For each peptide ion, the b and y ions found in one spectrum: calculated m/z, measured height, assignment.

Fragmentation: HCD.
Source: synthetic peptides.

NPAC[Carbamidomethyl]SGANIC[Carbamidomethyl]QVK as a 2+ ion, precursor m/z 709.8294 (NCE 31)
147.113 22 y1
212.103 100 b2
246.181 20 y2
283.140 31 b3
374.240 9 y3
416.721 1 y7^2
443.171 16 b4
445.232 1 y8^2
488.748 1 y9^2
530.203 1 b5
534.270 37 y4
568.763 7 y10^2
587.224 4 b6
647.354 11 y5
652.808 27 y12^2
658.261 6 b7
761.397 21 y6
772.304 11 b8
832.435 12 y7
885.388 1 b9
889.456 47 y8
976.488 45 y9
1136.519 57 y10
1173.478 1 b11
1207.556 21 y11
1304.609 1 y12

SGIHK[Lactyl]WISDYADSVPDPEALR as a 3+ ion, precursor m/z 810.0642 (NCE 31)
145.061 1 b2
175.119 15 y1
258.145 6 b3
288.203 1 y2
293.171 9 y5^2
359.240 10 y3
391.203 5 b6^2
395.204 4 b4
399.211 24 y7^2
447.745 5 b7^2
448.745 2 y8^2
491.261 1 b8^2
548.775 15 b9^2
549.775 8 y10^2
585.293 1 y11^2
585.336 98 y5
595.320 10 b5
630.306 7 b10^2
665.825 5 b11^2
700.362 8 y6
723.338 4 b12^2
724.339 5 y13^2
766.854 1 b13^2
767.855 2 y14^2
781.399 11 b6
797.415 100 y7
816.389 1 b14^2
894.483 14 b7
896.484 8 y8
917.436 1 y16^2
981.515 8 b8
983.516 1 y9
1096.542 26 b9
1098.543 5 y10
1127.537 1 b20^2
1142.566 1 y19^2
1169.580 5 y11
1259.605 6 b10
1330.643 2 b11
1445.670 1 b12
1534.702 1 y14

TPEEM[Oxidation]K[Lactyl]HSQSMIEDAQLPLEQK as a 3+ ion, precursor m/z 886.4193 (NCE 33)
147.113 24 y1
199.108 29 b2
275.171 15 y2
404.214 20 y3
457.193 13 b4
614.351 100 y5
727.435 27 y6
1041.557 21 y9
1170.600 15 y10

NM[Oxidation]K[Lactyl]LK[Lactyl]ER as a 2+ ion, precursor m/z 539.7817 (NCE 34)
175.119 21 y1
262.086 26 b2
304.162 21 y2
309.184 1 y4^2
388.205 1 b5^2
409.243 4 y5^2
462.202 13 b3
482.760 5 y6^2
504.278 66 y3
575.286 2 b4
617.362 97 y4
775.402 1 b5
817.478 100 y5
964.513 2 y6

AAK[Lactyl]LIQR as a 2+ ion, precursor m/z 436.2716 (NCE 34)
143.081 14 b2
175.119 53 y1
303.178 19 y2
343.198 32 b3
365.235 8 y5^2
400.753 1 y6^2
416.262 52 y3
456.282 2 b4
529.346 100 y4
729.462 58 y5
800.499 11 y6

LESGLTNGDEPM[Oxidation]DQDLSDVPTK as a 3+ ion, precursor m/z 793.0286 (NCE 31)
147.113 25 y1
243.134 24 b2
248.160 13 y2
280.158 2 y5^2
330.166 9 b3
345.213 100 y3
387.187 25 b4
444.282 11 y4
559.309 5 y5
601.319 2 b6
646.341 17 y6
681.316 43 y12^2
715.362 5 b7
745.838 1 y13^2
759.425 13 y7
772.384 3 b8
803.351 1 y14^2
874.452 17 y8
887.411 4 b9
939.407 5 y17^2
1002.510 8 y9
1016.453 11 b10
1024.460 1 y19^2
1117.537 13 y10
1264.573 8 y11
1361.625 7 y12
1375.568 1 b13
1618.654 2 b15
1662.716 1 y15

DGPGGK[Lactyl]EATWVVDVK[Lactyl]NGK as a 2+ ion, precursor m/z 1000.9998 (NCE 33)
147.113 33 y1
173.056 4 b2
204.134 17 y2
270.108 8 b3
318.177 61 y3
327.130 13 b4
384.151 24 b5
518.293 100 y4
584.267 20 b6
617.362 41 y5
713.310 12 b7
742.357 11 b14^2
784.347 16 b8
831.457 48 y7
885.395 8 b9
899.436 7 b16^2
914.976 7 y16^2
930.525 46 y8
1071.474 12 b10
1116.605 31 y9
1170.543 9 b11
1217.652 40 y10
1288.690 37 y11
1417.732 27 y12
1483.706 9 b14
1674.870 6 y14
1683.822 9 b15

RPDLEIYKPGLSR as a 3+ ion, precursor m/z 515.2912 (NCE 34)
175.119 29 y1
254.161 3 b2
262.151 2 y2
265.158 19 y5^2
369.188 5 b3
432.257 15 y4
482.272 3 b4
529.309 100 y5
611.315 30 b5
657.404 8 y6
724.399 25 b6
820.468 6 y7
887.462 24 b7
1015.557 7 b8

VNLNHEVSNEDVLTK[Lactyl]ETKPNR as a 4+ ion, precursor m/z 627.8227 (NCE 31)
175.119 43 y1
193.611 7 y3^2
214.119 19 b2
308.182 8 y5^2
327.203 7 b3
386.215 79 y3
447.227 3 b8^2
472.762 21 y7^2
504.249 7 b9^2
514.310 28 y4
523.285 57 y8^2
568.770 6 b10^2
578.305 12 b5
579.828 100 y9^2
615.357 36 y5
626.284 2 b11^2
629.362 58 y10^2
686.875 66 y11^2
690.015 2 y17^3
707.347 39 b6
708.359 8 b18^3
744.400 44 y6
751.396 21 y12^2
765.724 23 y19^3
803.738 12 y20^3
806.416 23 b7
808.418 17 y13^2
851.934 7 y14^2
893.448 28 b8
901.468 8 y15^2
944.516 21 y7
965.989 4 y16^2
1007.490 15 b9
1045.564 39 y8
1091.540 2 y18^2
1136.533 1 b10
1158.648 7 y9
1251.560 9 b11
1372.743 7 y11
1501.786 3 y12

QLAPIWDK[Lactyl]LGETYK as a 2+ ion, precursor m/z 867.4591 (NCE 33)
147.113 16 y1
242.150 78 b2
310.176 19 y2
313.187 91 b3
410.240 3 b4
411.224 25 y3
513.261 5 y8^2
523.324 2 b5
540.266 9 y4
597.288 55 y5
606.301 4 y9^2
709.403 1 b6
710.372 39 y6
711.369 30 y11^2
746.888 4 y12^2
910.488 44 y7
1025.515 48 y8
1211.594 100 y9
1324.678 19 y10
1421.731 99 y11
1424.742 3 b12
1492.768 30 y12

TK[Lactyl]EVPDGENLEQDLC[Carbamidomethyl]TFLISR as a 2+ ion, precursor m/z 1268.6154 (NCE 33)
175.119 17 y1
262.151 16 y2
302.171 54 b2
375.235 11 y3
431.214 100 b3
488.319 8 y4
530.282 12 b4
635.388 6 y5
736.435 9 y6

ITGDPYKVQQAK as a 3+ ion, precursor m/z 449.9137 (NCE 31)
147.113 17 y1
215.139 19 b2
218.150 13 y2
287.171 1 y5^2
346.208 8 y3
351.219 2 y6^2
387.187 7 b4
432.751 3 y7^2
474.267 8 y4
481.277 100 y8^2
538.790 10 y9^2
567.301 30 y10^2
573.336 24 y5
617.825 65 y11^2
647.304 1 b6
701.430 16 y6
864.494 13 y7
874.467 3 b8
961.547 13 y8

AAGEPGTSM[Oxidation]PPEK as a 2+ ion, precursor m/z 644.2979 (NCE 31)
143.081 12 b2
147.113 9 y1
200.103 100 b3
276.155 2 y2
329.146 6 b4
426.198 5 b5
470.261 22 y4
480.229 25 y9^2
704.328 2 y6
805.376 3 y7
862.398 5 y8
959.450 19 y9
1088.493 1 y10

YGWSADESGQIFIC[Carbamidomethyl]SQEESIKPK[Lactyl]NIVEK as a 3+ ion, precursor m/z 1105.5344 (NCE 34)
147.113 11 y1
221.092 8 b2
276.155 17 y2
375.224 17 y3
407.171 17 b3
488.308 9 y4
494.203 10 b4
602.351 5 y5
743.412 7 y12^2
850.957 12 y14^2
899.520 100 y7
1027.615 34 y8
1140.699 7 y9
1227.731 11 y10
1356.773 15 y11
1485.816 13 y12
1700.906 10 y14